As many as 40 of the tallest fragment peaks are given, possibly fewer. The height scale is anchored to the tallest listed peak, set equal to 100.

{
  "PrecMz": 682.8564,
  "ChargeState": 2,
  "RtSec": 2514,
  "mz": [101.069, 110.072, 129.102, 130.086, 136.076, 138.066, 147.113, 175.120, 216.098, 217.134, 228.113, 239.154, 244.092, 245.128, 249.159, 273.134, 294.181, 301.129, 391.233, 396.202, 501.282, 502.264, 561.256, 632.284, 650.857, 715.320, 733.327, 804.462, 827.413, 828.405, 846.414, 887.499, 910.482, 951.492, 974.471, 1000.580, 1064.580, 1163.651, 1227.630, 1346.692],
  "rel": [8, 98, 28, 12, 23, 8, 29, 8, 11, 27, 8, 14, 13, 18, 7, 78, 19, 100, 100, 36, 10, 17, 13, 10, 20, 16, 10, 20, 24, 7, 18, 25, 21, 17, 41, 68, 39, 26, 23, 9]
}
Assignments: 147.113 y1+ +K; 294.181 y2+ +F; 391.233 y3+ +P; 804.462 y7+; 951.492 y8+ +M(+15.99); 1064.580 y9+ +L; 1227.630 y10+ +Y; 301.129 b2+ +HY; 561.256 b4+ +LM(+15.99); 632.284 b5+ +A; 733.327 b6+ +T; 846.414 b7+ +L; 974.471 b8+ +Q; 129.102 y1-H2O+; 130.086 y1-NH3+; 501.282 y4-H2O+; 502.264 y4-NH3+; 887.499 y8-CH4SO+; 1000.580 y9-CH4SO+; 1163.651 y10-CH4SO+; 396.202 b3-H2O+; 715.320 b6-H2O+; 828.405 b7-H2O+; 910.482 b8-CH4SO+; 273.134 a2+; 650.857 prec-CH4SO++; 217.134 int PF-CO; 245.128 int PF; 101.069 imm(Q); 110.072 imm(H); 136.076 imm(Y)
Putative peptide: HYLM(+15.99)ATLQPFK [0.99]
Elemental formula: C64H97N15O16S | Calculated monoisotopic mass: 1363.6958 Da | Mass error: +1.8 ppm | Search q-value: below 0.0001 | Protein: Uncharacterized protein (SMACR_01267, A0A8S9A063) | Location: 599-609 | Organism: Sordaria macrospora | Measured neutral mass: 1363.698 Da | Order not fixed by the main ion series: none

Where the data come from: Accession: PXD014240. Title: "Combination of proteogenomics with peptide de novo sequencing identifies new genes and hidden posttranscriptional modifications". Organism of origin: Sordaria macrospora. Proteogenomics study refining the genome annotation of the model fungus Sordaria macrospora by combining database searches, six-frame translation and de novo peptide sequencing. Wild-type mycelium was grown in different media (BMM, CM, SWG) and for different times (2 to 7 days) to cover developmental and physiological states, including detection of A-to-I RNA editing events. The peptides result from digestion with trypsin.